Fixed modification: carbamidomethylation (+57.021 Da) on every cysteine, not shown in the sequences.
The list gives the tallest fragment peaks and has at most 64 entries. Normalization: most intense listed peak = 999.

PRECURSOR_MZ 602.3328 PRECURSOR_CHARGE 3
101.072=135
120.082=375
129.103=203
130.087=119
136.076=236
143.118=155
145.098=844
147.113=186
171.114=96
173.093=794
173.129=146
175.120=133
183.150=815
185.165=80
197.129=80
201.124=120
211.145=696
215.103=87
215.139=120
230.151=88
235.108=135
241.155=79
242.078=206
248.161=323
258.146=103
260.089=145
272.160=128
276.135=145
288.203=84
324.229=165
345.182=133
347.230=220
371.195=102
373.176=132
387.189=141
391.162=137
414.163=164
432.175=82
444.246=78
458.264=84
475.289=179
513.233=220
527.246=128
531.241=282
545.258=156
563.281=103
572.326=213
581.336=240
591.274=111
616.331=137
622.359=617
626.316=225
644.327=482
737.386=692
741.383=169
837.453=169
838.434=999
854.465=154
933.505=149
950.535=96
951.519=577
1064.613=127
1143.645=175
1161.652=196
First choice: TAVDSGIPLLTN[Deamidated]FQVTK [firm, 99%]
Chemical formula: C81H133N19O27 | Calculated monoisotopic mass: 1803.9618 Da | Precursor error: +8.2 ppm | Source protein: Carbamoyl-phosphate synthase [ammonia], mitochondrial (CPS1, P31327) | Organism: Homo sapiens | Measured neutral mass: 1803.977 Da | Stretches of unproven order: T1-A2, S5-G6
What each peak is: Imm-Q at 101.072, Imm-F at 120.082, y1-H2O at 129.103, y1-NH3 at 130.087, int. AV-CO at 143.118, a2 at 145.098, y1 at 147.113, int. AV at 171.114, b2 at 173.093, int. VT-CO at 173.129, int. IP-CO at 183.150, int. LT-H2O at 197.129, int. VT at 201.124, int. IP at 211.145, int. VD at 215.103, int. LT at 215.139, y2-H2O at 230.151, int. DSG-H2O at 242.078, y2 at 248.161, int. SGI at 258.146, int. DSG at 260.089, b3 at 272.160, int. FQ at 276.135, int. IPL at 324.229, y3 at 347.230, int. AVDS at 373.176, b4 at 387.189, int. N[Deamidated]FQ at 391.162, y4-NH3 at 458.264, y4 at 475.289, b6-H2O at 513.233, b6 at 531.241, y10-H2O²⁺ at 572.326, y10²⁺ at 581.336, a7 at 616.331, y5 at 622.359, b7-H2O at 626.316, b7 at 644.327, y6 at 737.386, b8 at 741.383, y7 at 838.434, b9 at 854.465, y8-H2O at 933.505, y8 at 951.519, y9 at 1064.613, y10-H2O at 1143.645, y10 at 1161.652

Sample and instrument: Sample source (organism): Homo sapiens. Sample details: method: Q Exactive, LC-MS/MS. The peptides come from proteins digested with trypsin. The experiment used HCD for fragmentation.